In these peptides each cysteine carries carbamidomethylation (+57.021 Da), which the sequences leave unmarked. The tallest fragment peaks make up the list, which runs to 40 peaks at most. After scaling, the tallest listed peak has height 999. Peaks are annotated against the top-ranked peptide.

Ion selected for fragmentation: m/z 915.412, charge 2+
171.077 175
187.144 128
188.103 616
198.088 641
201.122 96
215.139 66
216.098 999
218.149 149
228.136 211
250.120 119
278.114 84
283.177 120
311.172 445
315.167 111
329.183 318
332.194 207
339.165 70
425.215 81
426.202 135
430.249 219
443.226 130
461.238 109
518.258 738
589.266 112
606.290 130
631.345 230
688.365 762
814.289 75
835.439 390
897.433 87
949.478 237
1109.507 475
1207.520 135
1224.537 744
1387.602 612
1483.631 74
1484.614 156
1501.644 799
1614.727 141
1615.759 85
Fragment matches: y2 at 218.149 | y3 at 332.194 | y4 at 461.238 | y5 at 518.258 | y6 at 631.345 | y7 at 688.365 | y8 at 835.439 | y9 at 949.478 | y10 at 1109.507 | y11 at 1224.537 | y12 at 1387.602 | y13 at 1501.644 | y14 at 1614.727 | b2 at 216.098 | b3 at 329.183 | b4 at 443.226 | b5 at 606.290 | y2-NH3 at 201.122 | y3-NH3 at 315.167 | y11-NH3 at 1207.520 | y13-H2O at 1483.631 | y13-NH3 at 1484.614 | b2-H2O at 198.088 | b3-H2O at 311.172 | b4-H2O at 425.215 | b4-NH3 at 426.202 | b5-NH3 at 589.266 | a2 at 188.103 | TI-CO internal at 187.144 | TI internal at 215.139 | IN internal at 228.136 | NY-CO internal at 250.120 | NY internal at 278.114
Candidate peptides:
#1 NTINYDCNFGLGENAK [almost certain, 99%]
Mods: only the fixed ones; Monoisotopic mass: 1828.8050 Da; Backbone bonds with an ion: 13 of 15; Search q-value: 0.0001

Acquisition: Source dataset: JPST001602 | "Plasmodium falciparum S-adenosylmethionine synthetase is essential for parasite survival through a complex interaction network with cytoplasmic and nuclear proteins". Conditions of this sample: organism: Plasmodium falciparum; strain: NF54; extract: streptavidin pull-down of biotinylated proteins; method: nanoLC-MS/MS Orbitrap Exploris 480 DDA positive mode. Proteolysis was carried out with trypsin. The data were collected using HCD fragmentation.